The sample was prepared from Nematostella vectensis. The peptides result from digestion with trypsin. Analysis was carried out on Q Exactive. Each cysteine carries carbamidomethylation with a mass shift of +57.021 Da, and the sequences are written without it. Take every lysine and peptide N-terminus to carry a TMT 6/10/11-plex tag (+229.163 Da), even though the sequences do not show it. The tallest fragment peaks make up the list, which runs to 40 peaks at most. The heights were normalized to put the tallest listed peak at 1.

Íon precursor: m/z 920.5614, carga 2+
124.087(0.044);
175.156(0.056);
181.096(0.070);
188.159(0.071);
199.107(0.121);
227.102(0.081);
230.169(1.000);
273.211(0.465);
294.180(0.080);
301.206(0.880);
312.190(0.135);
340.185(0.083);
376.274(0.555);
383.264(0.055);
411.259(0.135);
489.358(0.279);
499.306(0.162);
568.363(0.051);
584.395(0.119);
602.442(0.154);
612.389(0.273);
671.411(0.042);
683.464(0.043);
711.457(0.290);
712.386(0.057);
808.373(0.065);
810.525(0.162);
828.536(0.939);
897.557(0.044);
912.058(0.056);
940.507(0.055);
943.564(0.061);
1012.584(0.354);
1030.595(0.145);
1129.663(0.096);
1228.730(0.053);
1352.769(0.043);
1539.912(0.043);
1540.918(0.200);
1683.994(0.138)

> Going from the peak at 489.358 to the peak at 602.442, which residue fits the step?
gap=113.084; residue=leucine or isoleucine (L/I); residue mass=113.084

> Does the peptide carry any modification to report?
None.

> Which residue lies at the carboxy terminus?
It is lysine (K).

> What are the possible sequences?
APTIVVSDPEIIK
ID confidence: 99%
Runners-up: none

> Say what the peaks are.
181.096	int(PT-18)
199.107	int(PT)
227.102	int(PE)
230.169	tag ion
273.211	a1
294.180	int(PTI-18)
301.206	b1
312.190	int(PTI)
340.185	int(PEI)
376.274	y1
411.259	int(PTIV)
489.358	y2
499.306	b3
584.395	a4
602.442	y3
612.389	b4
671.411	y10(2+)
683.464	a5
711.457	b5
810.525	b6
828.536	y5
897.557	b7
943.564	y6
1012.584	b8
1030.595	y7
1129.663	y8
1228.730	y9
1539.912	y12